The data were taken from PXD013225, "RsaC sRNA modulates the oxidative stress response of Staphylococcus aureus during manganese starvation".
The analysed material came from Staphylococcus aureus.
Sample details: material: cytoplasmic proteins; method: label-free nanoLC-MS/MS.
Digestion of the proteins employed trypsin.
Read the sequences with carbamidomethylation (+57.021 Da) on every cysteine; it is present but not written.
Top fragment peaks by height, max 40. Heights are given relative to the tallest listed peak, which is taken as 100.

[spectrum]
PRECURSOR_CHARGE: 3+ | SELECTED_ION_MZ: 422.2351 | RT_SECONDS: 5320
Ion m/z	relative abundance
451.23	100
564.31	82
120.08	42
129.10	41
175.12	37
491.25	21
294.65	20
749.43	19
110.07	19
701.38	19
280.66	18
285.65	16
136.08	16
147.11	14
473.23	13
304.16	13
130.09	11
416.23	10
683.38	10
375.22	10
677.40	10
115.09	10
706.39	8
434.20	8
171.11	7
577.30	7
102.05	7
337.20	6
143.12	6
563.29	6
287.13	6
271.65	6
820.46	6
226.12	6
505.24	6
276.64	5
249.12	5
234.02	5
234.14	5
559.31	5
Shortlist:
1) TSKSSPLIFER (firm)
PTMs: none | Formula: C56H93N15O18 | Calculated mass: 1263.6823 Da | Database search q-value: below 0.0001 | From protein: Probable glycine dehydrogenase (decarboxylating) subunit 2 (gcvPB, P64219) | Protein's organism: Staphylococcus aureus | Neutral mass: 1263.683 Da | Residues the ladder does not order: T1-S5
Matched peaks: {"451.23": "y3", "564.31": "y4", "120.08": "imm(F)", "175.12": "y1", "491.25": "b5", "294.65": "b6++", "701.38": "b7", "285.65": "b6-H2O++", "473.23": "b5-H2O", "304.16": "y2", "416.23": "parent-H2O+++", "683.38": "b7-H2O", "677.40": "y5", "434.20": "y3-NH3", "102.05": "imm(E)", "287.13": "y2-NH3", "226.12": "y3++"}